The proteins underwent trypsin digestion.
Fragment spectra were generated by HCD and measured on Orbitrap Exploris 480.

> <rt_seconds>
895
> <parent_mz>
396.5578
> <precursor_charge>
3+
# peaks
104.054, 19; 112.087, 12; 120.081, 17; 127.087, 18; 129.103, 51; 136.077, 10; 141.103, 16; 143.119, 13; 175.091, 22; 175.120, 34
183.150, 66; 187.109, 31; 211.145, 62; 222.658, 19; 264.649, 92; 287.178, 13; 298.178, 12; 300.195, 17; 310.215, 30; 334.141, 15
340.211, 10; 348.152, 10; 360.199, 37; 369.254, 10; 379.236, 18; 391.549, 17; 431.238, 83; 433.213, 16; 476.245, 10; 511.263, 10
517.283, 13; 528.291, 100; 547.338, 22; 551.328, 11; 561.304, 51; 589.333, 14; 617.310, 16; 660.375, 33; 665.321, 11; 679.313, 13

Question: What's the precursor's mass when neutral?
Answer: By the relation M = (m/z − 1.00728) × 3, M is 1186.652 Da.

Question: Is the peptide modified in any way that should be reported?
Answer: None to report.

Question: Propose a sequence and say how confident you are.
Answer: KVFADVPAGQR
Conf.: very high

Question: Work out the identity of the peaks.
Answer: 528.291 = y5+, 264.649 = y5++, 431.238 = y4+, 211.145 = b2-NH3+, 561.304 = b5+, 360.199 = y3+, 175.120 = y1+, 660.375 = b6+, 120.081 = immonium F, 433.213 = int VFAD, 334.141 = int FAD, 112.087 = immonium R-NH3, 511.263 = y5-NH3+

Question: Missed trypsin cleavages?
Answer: Number missed: 1, directly after K1.

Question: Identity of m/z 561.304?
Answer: m/z 561.304 corresponds to b5+, i.e. the first 5 residues (KVFAD), charge 1+.